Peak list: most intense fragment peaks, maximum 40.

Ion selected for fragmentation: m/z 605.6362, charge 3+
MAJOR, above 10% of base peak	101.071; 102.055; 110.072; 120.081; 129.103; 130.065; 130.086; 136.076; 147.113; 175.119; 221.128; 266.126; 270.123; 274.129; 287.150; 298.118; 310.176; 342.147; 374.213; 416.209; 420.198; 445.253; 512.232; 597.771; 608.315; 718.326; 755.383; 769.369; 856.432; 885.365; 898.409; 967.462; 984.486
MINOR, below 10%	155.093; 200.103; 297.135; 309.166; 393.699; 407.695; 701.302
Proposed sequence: GPHQPSNLQTFYAAQR, 0.99
Molecular formula: C80H119N25O24 | Bonds covered: 9 of 15 | Species: Neurospora crassa | Neutral mass: 1813.887 Da | Residues the ladder does not order: G1-Q4, P5-N7, A14-Q15
Marked peaks: 175.119 (y(1)), 374.213 (y(3)), 445.253 (y(4)), 608.315 (y(5)), 755.383 (y(6)), 856.432 (y(7)), 984.486 (y(8)), 420.198 (b(4)), 718.326 (b(7)), 416.209 (b(8)(2+)), 967.462 (y(8)-NH3), 274.129 (b(3)-H2O), 701.302 (b(7)-NH3), 407.695 (b(8)-NH3(2+)), 200.103 (internal AQ), 266.126 (internal HQ), 101.071 (immonium Q), 110.072 (immonium H), 120.081 (immonium F), 136.076 (immonium Y)

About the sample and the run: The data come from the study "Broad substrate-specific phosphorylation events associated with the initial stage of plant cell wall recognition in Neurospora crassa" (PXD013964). Species: Neurospora crassa. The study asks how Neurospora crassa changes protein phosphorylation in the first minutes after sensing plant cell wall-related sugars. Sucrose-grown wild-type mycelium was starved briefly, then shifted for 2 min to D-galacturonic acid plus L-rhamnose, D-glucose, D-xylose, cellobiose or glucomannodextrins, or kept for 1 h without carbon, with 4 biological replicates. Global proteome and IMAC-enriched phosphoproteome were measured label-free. Recorded for this sample: strain: FGSC 2489; genotype: wild type; medium: Vogel's salts, pre-grown on 2% sucrose; treatment: glucomannodextrins; dose: 2 mM; time: 2 minute. Proteolytic enzyme: trypsin. Run on Q Exactive.